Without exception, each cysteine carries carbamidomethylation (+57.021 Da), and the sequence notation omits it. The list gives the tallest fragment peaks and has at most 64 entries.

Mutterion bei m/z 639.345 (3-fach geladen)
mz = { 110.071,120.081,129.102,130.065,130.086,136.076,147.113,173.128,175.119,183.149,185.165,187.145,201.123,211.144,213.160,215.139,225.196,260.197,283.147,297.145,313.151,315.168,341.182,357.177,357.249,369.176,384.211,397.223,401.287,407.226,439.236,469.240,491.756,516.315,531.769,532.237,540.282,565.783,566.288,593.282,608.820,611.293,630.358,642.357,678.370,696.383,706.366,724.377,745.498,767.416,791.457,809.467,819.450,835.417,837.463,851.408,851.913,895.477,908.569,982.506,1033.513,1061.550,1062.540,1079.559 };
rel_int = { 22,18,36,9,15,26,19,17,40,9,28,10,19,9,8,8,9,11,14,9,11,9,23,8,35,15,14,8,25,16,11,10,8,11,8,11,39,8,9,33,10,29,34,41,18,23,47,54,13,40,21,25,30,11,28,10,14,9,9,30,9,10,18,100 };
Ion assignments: 110.071 (imm(H)) | 175.119 (y1) | 183.149 (internal-LP-CO) | 211.144 (internal-LP) | 297.145 (b4-H2O(2+)) | 313.151 (internal-PSQ) | 384.211 (y6(2+)) | 397.223 (a3) | 401.287 (y3) | 439.236 (y7-H2O(2+)) | 491.756 (y8(2+)) | 516.315 (y4) | 531.769 (y9-NH3(2+)) | 540.282 (y9(2+)) | 593.282 (b4-H2O) | 611.293 (b4) | 630.358 (y5) | 696.383 (a5) | 706.366 (b5-H2O) | 724.377 (b5) | 767.416 (y6) | 809.467 (a6) | 819.450 (b6-H2O) | 837.463 (b6) | 895.477 (y7) | 982.506 (y8) | 1061.550 (y9-H2O) | 1062.540 (y9-NH3) | 1079.559 (y9)
Candidate sequences:
1. (ac)-REPWLLPSQHNDIIR (prob. 0.99)
PTMs: acetylation on the N-terminus; Intensity explained: 57%; Bonds covered: 10 of 14; Protein match: Neutral alpha-glucosidase AB (GANAB, Q14697); Protein positions: 684-698; Residues whose order the peaks leave open: R1-W4

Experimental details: In terms of species, the sample is from Homo sapiens. Experimental condition: clinical group: histologically normal; time: adult; material: testis; extract: SDS-PAGE gel protein fractionation; method: gel fractionation, LTQ Orbitrap Elite; fraction: 08. The digestion used trypsin. The spectra were recorded with HCD fragmentation.